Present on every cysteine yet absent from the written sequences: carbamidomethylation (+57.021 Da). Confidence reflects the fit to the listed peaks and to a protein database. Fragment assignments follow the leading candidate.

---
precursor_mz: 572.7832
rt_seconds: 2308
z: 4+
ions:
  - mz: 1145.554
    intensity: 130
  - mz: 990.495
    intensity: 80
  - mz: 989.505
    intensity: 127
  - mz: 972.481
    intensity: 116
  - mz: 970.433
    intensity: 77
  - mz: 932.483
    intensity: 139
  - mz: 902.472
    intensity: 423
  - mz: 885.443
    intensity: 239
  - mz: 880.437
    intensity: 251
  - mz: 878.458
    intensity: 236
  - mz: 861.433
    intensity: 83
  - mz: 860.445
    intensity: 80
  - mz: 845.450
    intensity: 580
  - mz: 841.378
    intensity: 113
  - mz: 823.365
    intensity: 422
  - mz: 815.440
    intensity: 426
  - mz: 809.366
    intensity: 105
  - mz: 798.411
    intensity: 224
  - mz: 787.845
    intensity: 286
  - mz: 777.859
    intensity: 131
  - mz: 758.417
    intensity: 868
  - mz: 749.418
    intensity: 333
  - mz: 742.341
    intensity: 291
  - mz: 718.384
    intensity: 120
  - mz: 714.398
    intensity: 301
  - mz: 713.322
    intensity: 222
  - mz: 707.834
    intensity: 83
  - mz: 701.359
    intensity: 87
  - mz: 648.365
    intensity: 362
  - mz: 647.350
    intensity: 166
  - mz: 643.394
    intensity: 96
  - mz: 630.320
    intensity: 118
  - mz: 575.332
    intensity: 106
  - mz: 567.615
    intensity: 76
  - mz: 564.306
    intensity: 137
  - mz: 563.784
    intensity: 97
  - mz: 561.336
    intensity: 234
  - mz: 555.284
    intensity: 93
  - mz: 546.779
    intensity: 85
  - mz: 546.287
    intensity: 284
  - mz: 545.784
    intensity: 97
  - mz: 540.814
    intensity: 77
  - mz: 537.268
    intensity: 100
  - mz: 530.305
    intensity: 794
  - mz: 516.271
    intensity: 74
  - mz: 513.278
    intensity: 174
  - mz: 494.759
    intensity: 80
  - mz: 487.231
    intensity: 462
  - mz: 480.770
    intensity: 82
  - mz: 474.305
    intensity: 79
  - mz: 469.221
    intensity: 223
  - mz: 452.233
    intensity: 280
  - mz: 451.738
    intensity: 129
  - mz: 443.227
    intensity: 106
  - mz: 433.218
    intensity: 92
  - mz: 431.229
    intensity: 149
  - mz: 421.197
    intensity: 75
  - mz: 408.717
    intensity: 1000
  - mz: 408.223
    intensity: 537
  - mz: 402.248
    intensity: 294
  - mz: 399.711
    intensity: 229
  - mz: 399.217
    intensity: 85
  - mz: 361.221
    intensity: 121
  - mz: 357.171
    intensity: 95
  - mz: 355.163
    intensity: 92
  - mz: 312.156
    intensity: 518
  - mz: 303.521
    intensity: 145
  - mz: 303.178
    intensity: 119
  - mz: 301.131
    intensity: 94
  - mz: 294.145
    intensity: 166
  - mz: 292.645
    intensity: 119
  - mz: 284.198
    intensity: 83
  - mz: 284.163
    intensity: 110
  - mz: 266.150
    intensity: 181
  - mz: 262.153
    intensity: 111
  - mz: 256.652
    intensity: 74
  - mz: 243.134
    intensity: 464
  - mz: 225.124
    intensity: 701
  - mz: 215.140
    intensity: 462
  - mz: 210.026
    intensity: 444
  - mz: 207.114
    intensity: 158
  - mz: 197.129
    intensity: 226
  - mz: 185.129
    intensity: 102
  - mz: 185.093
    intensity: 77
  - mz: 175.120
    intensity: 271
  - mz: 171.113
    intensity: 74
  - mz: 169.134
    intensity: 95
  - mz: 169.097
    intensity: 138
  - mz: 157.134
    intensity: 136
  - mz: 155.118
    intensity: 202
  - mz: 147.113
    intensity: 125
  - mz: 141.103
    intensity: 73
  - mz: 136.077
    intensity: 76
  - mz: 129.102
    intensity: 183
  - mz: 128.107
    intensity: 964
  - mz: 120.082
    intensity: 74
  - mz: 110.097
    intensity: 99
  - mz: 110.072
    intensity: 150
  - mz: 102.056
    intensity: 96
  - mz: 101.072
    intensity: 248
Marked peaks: 175.120: y_1+, 303.178: y_2+, 402.248: y_3+, 530.305: y_4+, 643.394: y_5+, 575.332: b_5+, 1145.554: b_10+, 707.834: b_13++, 787.845: b_14++, 823.365: b_15++, 513.278: y_4-NH3+, 990.495: b_9-H2O+, 101.072: imm(Q), 110.072: imm(H), 120.082: imm(F)
Shortlist:
  TRGFICTTAHPDGCAIQVQR: 90%
Chemical formula: C95H154N32O30S2
Matched intensity: 16%
Cleavages seen: 9 of 19
Neutral mass: 2287.104 Da

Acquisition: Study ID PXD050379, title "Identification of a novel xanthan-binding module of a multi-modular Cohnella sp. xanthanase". The specimen is from Cohnella sp. Sample conditions: strain: 56 VKM B-36720; genome: JAZDQE000000000; material: culture supernatant (secretome); extract: in-gel tryptic digest. Protein cleavage by trypsin. The spectra come from Q Exactive HF, and fragmentation was by HCD.